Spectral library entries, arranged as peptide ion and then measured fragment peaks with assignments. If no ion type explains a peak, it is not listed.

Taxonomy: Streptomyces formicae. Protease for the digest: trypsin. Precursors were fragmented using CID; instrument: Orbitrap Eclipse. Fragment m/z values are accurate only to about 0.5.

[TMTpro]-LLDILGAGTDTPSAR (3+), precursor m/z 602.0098
430.3 , 34 [y4]
465.3 , 100 [b6^2]
500.8 , 72 [b7^2]
529.3 , 33 [b8^2]
531.3 , 30 [y5]
579.8 , 38 [y12^2 or b9^2]
646.4 , 38 [y6]
688.0 , 56 [b11^2]
747.3 , 19 [y7]
759.5 , 49 [b4]
804.5 , 29 [y8]
872.6 , 28 [b5]
914.5 , 42 [y10-H2O]
Conf.: near certain

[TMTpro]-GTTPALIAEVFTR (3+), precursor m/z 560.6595
276.2 , 22 [y2]
366.7 , 8 [b5^2]
405.3 , 4 [y3-H2O]
418.2 , 9 [y7^2]
423.4 , 100 [y3 or b6^2]
474.8 , 6 [y8^2]
479.9 , 85 [b7^2]
504.3 , 4 [y4-H2O]
515.3 , 69 [b8^2]
522.3 , 21 [y4]
580.0 , 40 [b9^2]
629.4 , 58 [b10^2]
651.4 , 42 [y5]
652.4 , 10 [y5+i]
702.9 , 31 [b11^2]
722.4 , 56 [y6]
723.4 , 17 [y6+i]
732.4 , 18 [b5]
753.4 , 17 [b12^2]
835.5 , 17 [y7]
836.5 , 6 [y7+i]
845.5 , 26 [b6]
846.5 , 6 [b6+i]
Conf.: near certain

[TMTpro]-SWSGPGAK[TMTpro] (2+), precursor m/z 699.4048
392.3 , 33 [b1]
451.3 , 46 [y1]
578.4 , 28 [b2]
676.5 , 66 [y4]
677.3 , 16 [y4+i]
690.5 , 100 [p-H2O^2]
722.4 , 43 [b4]
733.5 , 51 [y5]
820.4 , 31 [y6]
947.5 , 32 [b7]
1006.6 , 37 [y7]
Conf.: near certain

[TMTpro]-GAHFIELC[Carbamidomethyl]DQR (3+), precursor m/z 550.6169
285.7 , 37 [b3^2]
303.2 , 47 [y2]
359.2 , 47 [b4^2]
401.7 , 12 [y6-H2O^2]
415.7 , 21 [b5^2]
418.2 , 6 [y3]
433.3 , 13 [b2]
480.4 , 61 [b6^2]
536.8 , 20 [b7^2]
540.8 , 5 [y8^2]
544.6 , 19 [p-H2O^3]
570.3 , 23 [b3]
578.2 , 20 [y4]
616.8 , 7 [b8^2]
674.4 , 100 [b9^2]
691.3 , 20 [y5]
820.4 , 37 [y6]
821.4 , 9 [y6+i]
933.5 , 24 [y7]
934.4 , 8 [y7+i]
1080.5 , 8 [y8]
Conf.: near certain